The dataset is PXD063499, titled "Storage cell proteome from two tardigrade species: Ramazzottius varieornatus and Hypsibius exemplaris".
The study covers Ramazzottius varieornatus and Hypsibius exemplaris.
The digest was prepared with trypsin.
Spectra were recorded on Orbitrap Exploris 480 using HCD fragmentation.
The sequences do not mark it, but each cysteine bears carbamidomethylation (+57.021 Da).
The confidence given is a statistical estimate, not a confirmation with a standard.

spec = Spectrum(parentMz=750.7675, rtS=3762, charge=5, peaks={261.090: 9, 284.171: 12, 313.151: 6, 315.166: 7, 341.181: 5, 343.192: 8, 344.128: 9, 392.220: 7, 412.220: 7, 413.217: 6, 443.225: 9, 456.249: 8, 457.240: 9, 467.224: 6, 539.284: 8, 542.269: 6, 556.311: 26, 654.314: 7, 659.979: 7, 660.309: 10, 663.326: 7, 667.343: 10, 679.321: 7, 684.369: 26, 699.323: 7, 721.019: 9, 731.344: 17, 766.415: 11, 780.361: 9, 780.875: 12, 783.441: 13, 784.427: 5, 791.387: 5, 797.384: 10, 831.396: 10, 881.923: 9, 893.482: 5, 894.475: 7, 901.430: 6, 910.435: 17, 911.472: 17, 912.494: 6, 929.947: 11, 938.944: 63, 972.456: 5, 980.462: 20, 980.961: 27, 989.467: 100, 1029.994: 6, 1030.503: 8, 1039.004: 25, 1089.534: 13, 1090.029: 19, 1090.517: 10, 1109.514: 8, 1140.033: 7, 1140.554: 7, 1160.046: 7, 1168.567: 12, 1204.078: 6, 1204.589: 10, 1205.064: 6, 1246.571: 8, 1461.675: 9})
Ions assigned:
284.17	y2 +HK
413.22	y3 +E
679.32	y5 +HE
780.36	y6 +T
1109.51	y9 +TEV
1246.57	y10 +H
1461.68	y12 +SQ
731.34	y12^2
780.88	y13^2 +V
831.40	y14^2 +T
881.92	y15^2 +T
910.44	y16^2 +G
938.94	y17^2 +G
989.47	y18^2 +T
659.98	y18^3
1039.00	y19^2 +V
1089.53	y20^2 +T
1140.03	y21^2 +T
1168.57	y22^2 +G
1204.08	y23^2 +A
343.19	b3 +LQT
457.24	b4 +N
556.31	b5 +V
684.37	b6 +Q
783.44	b7 +V
901.43	y16-18^2
929.95	y17-18^2
980.46	y18-18^2
980.96	y18-17^2
1029.99	y19-18^2
1030.50	y19-17^2
1160.05	y22-17^2
539.28	b5-17
667.34	b6-17
766.42	b7-17
893.48	b8-18
894.48	b8-17
261.09	ME internal
315.17	TNV internal
443.23	QTNV internal
467.22	HTEV internal
660.31	y18^3 13C
1090.03	y20^2 13C
1204.59	y23^2 13C
Candidates, best first: {"LQTNVQVQMETAAGTTVTGGTTVSQHTEVTHEEHK": 0.99}
Elemental formula: C155H253N47O59S
Theoretical neutral mass: 3748.7962 Da
Precursor mass error: +1.3 ppm
Backbone bonds with an ion: 23 of 34
Protein's organism: Ramazzottius varieornatus
Residues the ladder does not order: L1-T3, Q8-A12, S24-Q25, T27-V29, H31-E32, H34-K35